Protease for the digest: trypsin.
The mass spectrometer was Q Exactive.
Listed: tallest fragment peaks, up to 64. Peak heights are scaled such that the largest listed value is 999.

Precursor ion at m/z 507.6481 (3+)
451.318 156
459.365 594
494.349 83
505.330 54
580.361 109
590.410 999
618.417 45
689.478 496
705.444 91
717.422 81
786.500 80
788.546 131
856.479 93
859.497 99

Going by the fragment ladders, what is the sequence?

The precursor ion (m/z 507.6481, charge 3+) has a neutral mass of 1519.922 Da.

y ladder (C-terminus first), start = water + proton (19.018):
y1 451.318: +432.300 = K(+304.21)
y2 580.361: +129.043 = E
y3 717.422: +137.061 = H
Gap from the last y ion to MH+: 803.51 = an unassigned stretch

The b series is read from the N-terminus and starts from a proton (1.007):
b2 505.330: +504.323 = tentatively L/I + S, or T + V, after taking off the terminal +304.21, order unknown
b3 618.417: +113.087 = L/I
b4 705.444: +87.027 = S

b 705.444 plus y 717.422 differs from the neutral mass plus two protons by 99.07 = V

Sequence with mass gaps: [504.323 Da]LSVHEK[TMTpro]. Each L may be isoleucine.

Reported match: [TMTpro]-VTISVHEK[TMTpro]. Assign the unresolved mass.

[TMTpro]-VT accounts for the 504.323 gap (calc. 504.323).
Peptide mass: 1519.922 Da (calculated).

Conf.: almost certain
Peak annotations: y1 at 451.32 | b2 at 505.33 | y2 at 580.36 | b3 at 618.42 | b4 at 705.44 | y3 at 717.42 | b5-H2O at 786.50